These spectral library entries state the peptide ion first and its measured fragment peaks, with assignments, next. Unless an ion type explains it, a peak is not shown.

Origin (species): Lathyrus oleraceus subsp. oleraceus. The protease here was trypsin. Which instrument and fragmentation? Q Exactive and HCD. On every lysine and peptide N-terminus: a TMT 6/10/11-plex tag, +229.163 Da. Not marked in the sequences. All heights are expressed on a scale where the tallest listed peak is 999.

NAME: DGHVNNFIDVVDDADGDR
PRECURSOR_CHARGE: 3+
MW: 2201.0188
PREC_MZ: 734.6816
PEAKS
110.072	666 <imm(H)>
112.087	63 <imm(R-NH3)>
120.081	259 <imm(F)>
158.092	149 <y1-NH3>
175.119	726 <y1>
229.093	115 <int NN>
230.170	316 <cleaved tag>
231.061	52 <int DD>
270.142	522 <b3(2+)>
273.120	51 <y2-NH3>
302.098	78 <int DDA>
319.677	201 <b4(2+)>
330.142	54 <y3-NH3>
345.197	138 <b1>
347.167	716 <y3>
376.162	51 <int NNF>
376.698	553 <b5(2+)>
402.220	236 <b2>
425.206	196 <b6-NH3(2+)>
433.719	507 <b6(2+)>
445.167	66 <y4-NH3>
507.255	112 <b7(2+)>
511.282	416 <a3>
533.232	323 <y5>
539.278	999 <b3>
610.351	75 <a4>
638.345	191 <b4>
648.258	206 <y6>
752.389	71 <b5>
763.287	103 <y7>
862.352	115 <y8>
961.422	88 <y9>
1076.457	134 <y10>
$$$$
Certainty: 99%

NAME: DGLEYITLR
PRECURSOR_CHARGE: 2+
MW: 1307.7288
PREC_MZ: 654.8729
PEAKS
112.087	78 <imm(R-NH3)>
136.076	493 <imm(Y)>
143.118	54 <int GL-CO>
158.092	217 <y1-NH3>
171.113	108 <int GL>
175.119	839 <y1>
187.144	213 <int IT-CO>
197.129	55 <int IT-H2O>
215.139	142 <int IT>
230.170	507 <cleaved tag>
243.133	36 <int LE>
249.159	62 <int YI-CO>
271.176	140 <y2-NH3>
277.155	39 <int YI>
288.203	109 <y2>
293.113	67 <int EY>
300.155	81 <int GLE>
345.196	245 <b1>
360.191	66 <int YIT-H2O>
372.224	66 <y3-NH3>
374.224	42 <a2>
378.201	68 <int YIT>
389.250	75 <y3>
402.218	210 <b2>
463.219	63 <int GLEY>
487.308	178 <a3>
502.334	40 <y4>
515.303	313 <b3>
616.351	202 <a4>
644.344	999 <b4>
665.399	194 <y5>
779.413	224 <a5>
789.393	34 <b5-H2O>
794.440	49 <y6>
807.408	663 <b5>
920.492	161 <b6>
964.547	411 <y8>
1003.529	102 <b7-H2O>
1021.542	51 <b7>
$$$$
Certainty: 99%

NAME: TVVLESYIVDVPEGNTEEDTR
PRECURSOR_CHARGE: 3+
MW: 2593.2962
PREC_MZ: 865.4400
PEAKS
136.076	999 <imm(Y)>
158.092	65 <y1-NH3>
175.119	167 <y1>
185.165	58 <int VL-CO>
187.108	54 <int VD-CO>
198.087	29 <int NT-H2O>
199.071	105 <int ES-H2O>
199.108	153 <int PE-CO>
213.159	56 <int VL>
215.103	49 <int VD>
216.098	28 <int NT>
217.082	28 <int ES>
227.102	108 <int PE>
230.170	153 <cleaved tag>
243.134	43 <int LE>
259.140	67 <y2-NH3>
276.166	933 <y2>
284.124	45 <int PEG>
312.155	127 <int DVP>
328.186	59 <int IVD>
331.217	162 <b1>
391.194	61 <y3>
398.167	40 <int PEGN>
402.292	72 <a2>
412.276	33 <b2-H2O>
430.286	331 <b2>
501.361	85 <a3>
520.237	75 <y4>
529.354	672 <b3>
614.443	32 <a4>
642.438	508 <b4>
743.487	51 <a5>
771.480	406 <b5>
830.520	37 <a6>
840.502	637 <b6-H2O>
858.513	509 <b6>
921.390	214 <y8>
993.584	88 <a7>
1003.566	255 <b7-H2O>
1021.576	199 <b7>
1032.426	29 <y9-H2O>
1050.432	70 <y9>
1129.478	47 <y10-H2O>
1134.661	35 <b8>
1147.486	400 <y10>
1246.555	38 <y11>
1361.583	43 <y12>
1460.645	30 <y13>
$$$$
Certainty: 99%

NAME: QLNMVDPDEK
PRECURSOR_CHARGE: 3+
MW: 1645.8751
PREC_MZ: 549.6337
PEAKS
185.092	167 <int DP-CO>
213.087	135 <int DP>
215.103	29 <int VD>
230.170	544 <cleaved tag>
328.114	31 <int DPD>
330.234	147 <a1>
350.197	26 <y4-H2O(2+)>
358.228	514 <b1>
359.202	90 <y4(2+)>
376.275	334 <y1>
443.318	72 <a2>
471.313	303 <b2>
487.307	97 <y2-H2O>
505.318	439 <y2>
557.361	144 <a3>
568.328	32 <b3-NH3>
585.355	999 <b3>
602.336	50 <y3-H2O>
620.345	430 <y3>
688.401	152 <a4>
716.396	246 <b4>
717.398	377 <y4>
832.426	57 <y5>
930.490	68 <b6>
$$$$
Certainty: 99%

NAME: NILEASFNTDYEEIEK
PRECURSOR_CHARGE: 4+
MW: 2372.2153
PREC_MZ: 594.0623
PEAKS
120.081	592 <imm(F)>
136.076	562 <imm(Y)>
188.103	39 <int NT-CO>
198.087	79 <int NT-H2O>
199.071	72 <int TD-H2O>
207.113	148 <int SF-CO>
215.139	82 <int LE-CO>
216.098	166 <int NT>
217.082	43 <int TD>
217.097	38 <int SF-H2O>
230.170	384 <cleaved tag>
235.108	53 <int SF>
241.082	76 <int EE-H2O>
243.134	46 <int LE>
244.158	92 <y2-H2O(2+)>
251.103	128 <int DY-CO>
259.093	65 <int EE>
262.118	114 <int FN>
265.118	62 <int YE-CO>
279.097	51 <int DY>
293.113	101 <int YE>
313.114	88 <int NTD-H2O>
316.218	85 <a1>
331.124	66 <int NTD>
344.213	626 <b1>
376.276	727 <y1>
422.156	37 <int YEE>
429.302	311 <a2>
457.297	895 <b2>
487.308	177 <y2-H2O>
505.318	999 <y2>
542.387	47 <a3>
570.381	514 <b3>
618.402	269 <y3>
671.428	91 <a4>
699.424	662 <b4>
729.435	62 <y4-H2O>
747.445	124 <y4>
770.461	266 <b5>
829.498	35 <a6>
839.482	212 <b6-H2O>
857.492	204 <b6>
876.487	55 <y5>
986.549	50 <b7-H2O>
1004.560	47 <b7>
$$$$
Certainty: 99%

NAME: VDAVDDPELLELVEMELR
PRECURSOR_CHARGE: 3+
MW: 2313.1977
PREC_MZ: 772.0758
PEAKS
158.092	113 <y1-NH3>
175.119	242 <y1>
199.108	75 <int PE-CO>
199.181	59 <int LL-CO>
215.139	190 <int EL-CO>
227.103	298 <int PE>
227.175	59 <int LL>
229.119	77 <int VE>
230.170	120 <cleaved tag>
243.134	243 <int EL>
261.090	79 <int EM>
271.175	65 <y2-NH3>
288.203	340 <y2>
329.238	117 <b1>
340.187	79 <int PEL>
444.263	301 <b2>
515.302	207 <b3>
548.287	178 <y4>
614.371	169 <b4>
729.398	209 <b5>
776.395	189 <y6>
844.424	999 <b6>
889.479	167 <y7>
1018.524	150 <y8>
1070.520	273 <b8>
$$$$
Certainty: 99%